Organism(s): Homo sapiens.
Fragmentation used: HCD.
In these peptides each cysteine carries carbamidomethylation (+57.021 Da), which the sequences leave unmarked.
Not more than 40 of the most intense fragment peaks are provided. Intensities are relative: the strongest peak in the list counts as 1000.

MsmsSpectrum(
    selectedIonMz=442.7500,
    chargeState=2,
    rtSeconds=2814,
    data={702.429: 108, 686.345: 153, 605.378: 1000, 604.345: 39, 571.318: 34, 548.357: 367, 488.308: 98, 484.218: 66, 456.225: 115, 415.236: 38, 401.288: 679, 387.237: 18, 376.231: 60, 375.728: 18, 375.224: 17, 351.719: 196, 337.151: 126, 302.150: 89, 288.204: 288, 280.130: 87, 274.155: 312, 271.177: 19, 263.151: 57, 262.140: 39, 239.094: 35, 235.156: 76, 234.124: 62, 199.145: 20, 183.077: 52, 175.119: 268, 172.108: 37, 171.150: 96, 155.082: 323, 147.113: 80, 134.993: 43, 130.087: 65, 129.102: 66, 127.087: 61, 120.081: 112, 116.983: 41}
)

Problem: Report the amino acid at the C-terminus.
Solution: Arginine, symbol R.

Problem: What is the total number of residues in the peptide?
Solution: Length: 8 residues.

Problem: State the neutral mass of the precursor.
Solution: Mass (neutral) 883.485 Da, computed as (m/z − 1.00728) × 2.

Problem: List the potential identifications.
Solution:
#1 (pyro)-QAPGFLLR 0.90

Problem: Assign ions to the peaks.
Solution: 120.081: imm. F, 155.082: a2, 175.119: y1, 183.077: b2, 271.177: y2-NH3, 280.130: b3, 288.204: y2, 302.150: internal PGF, 337.151: b4, 351.719: y6²⁺, 387.237: y7²⁺, 401.288: y3, 415.236: internal PGFL, 456.225: a5, 484.218: b5, 548.357: y4, 605.378: y5, 702.429: y6

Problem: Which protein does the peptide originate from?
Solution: Chromodomain-helicase-DNA-binding protein 1-like (CHD1L, Q86WJ1), residues 12 to 19.

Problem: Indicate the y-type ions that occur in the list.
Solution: y1, y2, y3, y4, y5, y6 and y7.

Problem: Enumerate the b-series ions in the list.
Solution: b2, b3, b4 and b5.